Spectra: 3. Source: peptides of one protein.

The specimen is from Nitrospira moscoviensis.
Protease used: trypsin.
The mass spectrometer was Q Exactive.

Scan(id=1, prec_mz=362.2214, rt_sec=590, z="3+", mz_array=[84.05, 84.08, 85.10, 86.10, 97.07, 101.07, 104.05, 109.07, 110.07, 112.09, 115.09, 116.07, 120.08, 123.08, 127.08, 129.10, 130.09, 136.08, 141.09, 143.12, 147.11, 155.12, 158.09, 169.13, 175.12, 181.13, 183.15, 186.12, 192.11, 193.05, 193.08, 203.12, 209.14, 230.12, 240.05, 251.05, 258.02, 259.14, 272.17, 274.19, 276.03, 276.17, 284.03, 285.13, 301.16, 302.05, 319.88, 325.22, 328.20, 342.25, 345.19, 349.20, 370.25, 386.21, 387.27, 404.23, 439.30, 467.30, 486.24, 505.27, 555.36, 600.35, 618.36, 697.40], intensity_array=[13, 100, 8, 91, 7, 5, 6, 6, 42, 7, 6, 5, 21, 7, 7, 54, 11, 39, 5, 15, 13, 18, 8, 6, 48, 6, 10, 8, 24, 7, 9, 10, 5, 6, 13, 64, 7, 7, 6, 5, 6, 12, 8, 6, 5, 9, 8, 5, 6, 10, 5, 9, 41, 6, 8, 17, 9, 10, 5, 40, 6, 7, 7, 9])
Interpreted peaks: imm Q-NH3 = 84.05, imm K-NH3 = 84.08, imm L/I = 86.10, imm Q = 101.07, imm R-NH3 = 112.09, y1-NH3 = 158.09, y1 = 175.12, y2-NH3 = 259.14, y2 = 276.17, a4 = 342.25, y6-H2O^2 = 349.20, b4 = 370.25, y3-H2O = 386.21, y3 = 404.23, a5 = 439.30, b5 = 467.30, y4 = 505.27, y5-H2O = 600.35, y5 = 618.36, y6-H2O = 697.40
Top hit: KAGIPLTQTR
Assignment confidence: secure
Competing matches: none

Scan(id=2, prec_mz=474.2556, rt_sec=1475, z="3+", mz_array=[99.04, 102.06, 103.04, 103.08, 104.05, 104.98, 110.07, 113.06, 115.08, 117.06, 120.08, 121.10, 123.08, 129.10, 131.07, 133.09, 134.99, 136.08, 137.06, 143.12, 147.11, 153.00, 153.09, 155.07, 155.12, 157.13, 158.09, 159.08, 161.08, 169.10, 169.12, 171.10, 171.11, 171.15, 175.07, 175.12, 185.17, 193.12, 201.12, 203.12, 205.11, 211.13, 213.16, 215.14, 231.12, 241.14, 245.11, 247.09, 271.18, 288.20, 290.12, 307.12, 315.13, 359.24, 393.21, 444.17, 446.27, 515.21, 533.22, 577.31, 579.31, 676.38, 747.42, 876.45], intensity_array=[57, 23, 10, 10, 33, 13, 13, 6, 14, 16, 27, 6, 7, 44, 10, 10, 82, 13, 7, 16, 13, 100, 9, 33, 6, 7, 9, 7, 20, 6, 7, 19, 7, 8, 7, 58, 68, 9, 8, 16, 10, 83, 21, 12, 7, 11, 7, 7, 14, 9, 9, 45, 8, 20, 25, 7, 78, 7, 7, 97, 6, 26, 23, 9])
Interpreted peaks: imm E = 102.06, imm M = 104.05, y1-NH3 = 158.09, y1 = 175.12, a2 = 185.17, b2 = 213.16, y2-NH3 = 271.18, y2 = 288.20, internal MSA = 290.12, y3 = 359.24, y4 = 446.27, y5 = 577.31, y6 = 676.38, y7 = 747.42
Top hit: LVSSGTEAVMSAIR
Assignment confidence: secure
Competing matches: none

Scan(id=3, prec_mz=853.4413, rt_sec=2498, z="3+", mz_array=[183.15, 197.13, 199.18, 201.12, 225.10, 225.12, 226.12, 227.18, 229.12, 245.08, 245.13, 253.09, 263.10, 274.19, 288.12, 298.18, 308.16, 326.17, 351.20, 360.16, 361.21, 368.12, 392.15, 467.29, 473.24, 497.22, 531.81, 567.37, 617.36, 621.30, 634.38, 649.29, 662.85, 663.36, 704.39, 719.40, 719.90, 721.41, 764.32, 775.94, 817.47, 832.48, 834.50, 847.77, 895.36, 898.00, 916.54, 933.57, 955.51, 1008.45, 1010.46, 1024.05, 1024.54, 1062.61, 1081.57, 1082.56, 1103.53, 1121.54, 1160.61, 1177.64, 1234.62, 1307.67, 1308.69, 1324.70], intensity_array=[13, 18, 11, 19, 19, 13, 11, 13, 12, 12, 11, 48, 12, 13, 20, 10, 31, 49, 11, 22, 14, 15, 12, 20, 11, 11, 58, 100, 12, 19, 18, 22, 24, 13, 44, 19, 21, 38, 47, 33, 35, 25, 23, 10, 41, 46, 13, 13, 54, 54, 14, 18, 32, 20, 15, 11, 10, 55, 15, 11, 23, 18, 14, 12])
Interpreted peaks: a2 = 197.13, internal LL-CO = 199.18, internal IS = 201.12, internal DH-CO = 225.10, b2 = 225.12, internal LL = 227.18, internal EV = 229.12, internal DE = 245.08, internal ML = 245.13, internal DH = 253.09, internal FD = 263.10, y2 = 274.19, internal TAD = 288.12, a3 = 298.18, b3-H2O = 308.16, b3 = 326.17, internal DML = 360.16, y6^2 = 361.21, internal DHD = 368.12, internal FDE = 392.15, y8^2 = 467.29, internal DMLL = 473.24, internal HDML = 497.22, y9^2 = 531.81, y5-NH3 = 617.36, a6 = 621.30, y5 = 634.38, b6 = 649.29, y11^2 = 662.85, y6-NH3 = 704.39, y12^2 = 719.40, y12^2 iso1 = 719.90, y6 = 721.41, b7 = 764.32, y13^2 = 775.94, y7-NH3 = 817.47, y14^2 = 832.48, y7 = 834.50, precursor-NH3^3 = 847.77, b8 = 895.36, y15^2 = 898.00, y8-NH3 = 916.54, y8 = 933.57, y16^2 = 955.51, b9 = 1008.45, y17^2 = 1024.05, y17^2 iso1 = 1024.54, y9 = 1062.61, y18^2 = 1081.57, b10-H2O = 1103.53, b10 = 1121.54, y10-NH3 = 1160.61, y10 = 1177.64, b11 = 1234.62, y11-NH3 = 1307.67, y11 = 1324.70
Top hit: [Gln->pyro-Glu]-QLTADHDMLLIFDEVISGFRVR
Assignment confidence: secure
Competing matches: none

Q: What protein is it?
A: Glutamate-1-semialdehyde 2,1-aminomutase (hemL, A0A0K2GJ57).

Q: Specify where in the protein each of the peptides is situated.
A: LVSSGTEAVMSAIR (113-126), QLTADHDMLLIFDEVISGFRVR (227-248), KAGIPLTQTR (343-352).

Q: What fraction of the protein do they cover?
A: The peptides include 46 of the 427 residues of the protein (11%).